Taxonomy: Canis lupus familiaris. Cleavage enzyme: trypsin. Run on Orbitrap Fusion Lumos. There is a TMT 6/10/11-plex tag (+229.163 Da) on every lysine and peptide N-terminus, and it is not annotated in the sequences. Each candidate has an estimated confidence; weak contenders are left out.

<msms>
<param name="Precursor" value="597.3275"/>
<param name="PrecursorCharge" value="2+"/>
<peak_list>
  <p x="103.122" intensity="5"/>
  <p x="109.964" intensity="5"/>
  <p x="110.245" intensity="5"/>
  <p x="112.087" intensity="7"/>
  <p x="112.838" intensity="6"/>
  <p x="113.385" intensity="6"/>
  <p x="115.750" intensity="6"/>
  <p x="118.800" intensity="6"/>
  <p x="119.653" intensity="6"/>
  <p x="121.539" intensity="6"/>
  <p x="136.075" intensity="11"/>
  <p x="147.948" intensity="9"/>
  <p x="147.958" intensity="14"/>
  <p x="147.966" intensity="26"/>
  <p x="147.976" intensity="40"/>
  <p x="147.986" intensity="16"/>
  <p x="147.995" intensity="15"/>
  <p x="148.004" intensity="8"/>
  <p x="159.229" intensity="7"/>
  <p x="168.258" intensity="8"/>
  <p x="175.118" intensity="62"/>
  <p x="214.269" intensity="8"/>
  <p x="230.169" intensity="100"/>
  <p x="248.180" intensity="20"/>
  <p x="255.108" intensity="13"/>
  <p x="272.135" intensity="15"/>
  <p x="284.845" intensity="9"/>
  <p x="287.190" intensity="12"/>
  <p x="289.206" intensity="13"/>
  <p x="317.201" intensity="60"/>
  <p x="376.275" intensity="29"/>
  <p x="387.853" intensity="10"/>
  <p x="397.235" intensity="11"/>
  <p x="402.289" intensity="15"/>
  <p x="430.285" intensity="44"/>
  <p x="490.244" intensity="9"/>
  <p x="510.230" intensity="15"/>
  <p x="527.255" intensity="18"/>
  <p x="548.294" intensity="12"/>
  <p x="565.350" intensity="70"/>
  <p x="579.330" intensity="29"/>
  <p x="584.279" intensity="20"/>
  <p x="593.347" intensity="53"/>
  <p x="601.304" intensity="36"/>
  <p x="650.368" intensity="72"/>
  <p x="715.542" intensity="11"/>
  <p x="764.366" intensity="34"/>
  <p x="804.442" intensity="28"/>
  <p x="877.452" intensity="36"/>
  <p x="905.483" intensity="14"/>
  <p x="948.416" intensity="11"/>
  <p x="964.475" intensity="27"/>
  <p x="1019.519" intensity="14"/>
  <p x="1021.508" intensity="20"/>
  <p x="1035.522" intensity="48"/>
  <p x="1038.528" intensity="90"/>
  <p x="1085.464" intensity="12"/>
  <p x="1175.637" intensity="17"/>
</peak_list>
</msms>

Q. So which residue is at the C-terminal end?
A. Arginine, R.

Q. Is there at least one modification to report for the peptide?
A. None to report.

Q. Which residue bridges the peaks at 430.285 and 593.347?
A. Peak-to-peak difference 163.062; matches tyrosine (Y), residue mass 163.063.

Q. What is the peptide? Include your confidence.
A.
1. SLYGPGTNR, 0.99

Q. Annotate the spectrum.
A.
* 230.169 = cleaved tag
* 650.368 = b4
* 565.350 = a3
* 175.118 = y1
* 317.201 = b1
* 593.347 = b3
* 430.285 = b2
* 877.452 = y8
* 601.304 = y6
* 764.366 = y7
* 804.442 = b6
* 584.279 = y6-NH3
* 527.255 = y5-NH3
* 402.289 = a2
* 272.135 = y2-NH3
* 905.483 = b7
* 289.206 = a1
* 136.075 = Y immonium
* 112.087 = R-NH3 immonium

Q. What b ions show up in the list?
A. b1, b2, b3, b4, b6 and b7.

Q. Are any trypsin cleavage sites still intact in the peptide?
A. Zero missed sites.

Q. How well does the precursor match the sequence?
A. The deviation from the calculated m/z of 597.3274 is +0.1 ppm.